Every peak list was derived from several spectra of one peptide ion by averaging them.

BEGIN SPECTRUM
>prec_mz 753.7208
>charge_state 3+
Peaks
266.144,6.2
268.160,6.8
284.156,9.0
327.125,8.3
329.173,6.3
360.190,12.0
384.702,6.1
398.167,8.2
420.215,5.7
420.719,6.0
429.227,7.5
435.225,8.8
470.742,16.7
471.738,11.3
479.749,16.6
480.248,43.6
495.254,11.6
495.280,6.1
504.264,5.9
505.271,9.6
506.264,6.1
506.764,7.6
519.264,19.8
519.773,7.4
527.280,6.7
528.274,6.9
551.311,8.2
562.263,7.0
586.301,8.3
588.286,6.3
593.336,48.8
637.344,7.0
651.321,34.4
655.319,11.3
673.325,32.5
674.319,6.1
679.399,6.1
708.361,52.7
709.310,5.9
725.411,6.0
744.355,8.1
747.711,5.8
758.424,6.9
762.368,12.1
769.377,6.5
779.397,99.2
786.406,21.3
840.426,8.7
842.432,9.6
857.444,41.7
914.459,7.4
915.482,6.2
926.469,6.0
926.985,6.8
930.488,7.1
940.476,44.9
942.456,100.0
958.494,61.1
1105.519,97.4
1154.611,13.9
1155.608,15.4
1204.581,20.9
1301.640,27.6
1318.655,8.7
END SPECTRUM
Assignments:
| m/z | ion |
|---|---|
| 480.248 | y4 |
| 593.336 | y5 |
| 708.361 | y6 |
| 779.397 | y7 |
| 942.456 | y8 |
| 471.738 | y8²⁺ |
| 1105.519 | y9 |
| 1204.581 | y10 |
| 1301.640 | y11 |
| 651.321 | y11²⁺ |
| 586.301 | b5 |
| 673.325 | b6 |
| 786.406 | b7 |
| 857.444 | b8 |
| 429.227 | b8²⁺ |
| 958.494 | b9 |
| 479.749 | b9²⁺ |
| 528.274 | b10²⁺ |
| 1154.611 | b11 |
| 762.368 | y7-NH3 |
| 926.469 | y17-H2O²⁺ |
| 655.319 | b6-H2O |
| 769.377 | b7-NH3 |
| 384.702 | b7-H2O²⁺ |
| 840.426 | b8-NH3 |
| 420.719 | b8-NH3²⁺ |
| 940.476 | b9-H2O |
| 470.742 | b9-H2O²⁺ |
| 519.264 | b10-H2O²⁺ |
| 758.424 | a7 |
| 930.488 | a9 |
| 747.711 | prec-H2O³⁺ |
| 266.144 | internal PVS-H2O |
| 284.156 | internal PVS |
| 327.125 | internal YY |
| 360.190 | internal PVY |
| 398.167 | internal YYA |
| 709.310 | internal PVYYAD |
| 519.773 | b10-H2O²⁺ iso1 |
| 674.319 | b6 iso1 |
| 926.985 | y17-H2O²⁺ iso1 |
| 1155.608 | b11 iso1 |
Interpretation: C[+57.0215]TKPVSLATPVYYADLAAYR
Match confidence: firm
Monoisotopic mass: 2258.1405 Da; Intensity explained: 86%; Backbone bonds with an ion: 12 of 19; Order not shown by the fragments: C1-V5, A17-R20

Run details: Species sampled: Zea mays. Peptides were fragmented with CID.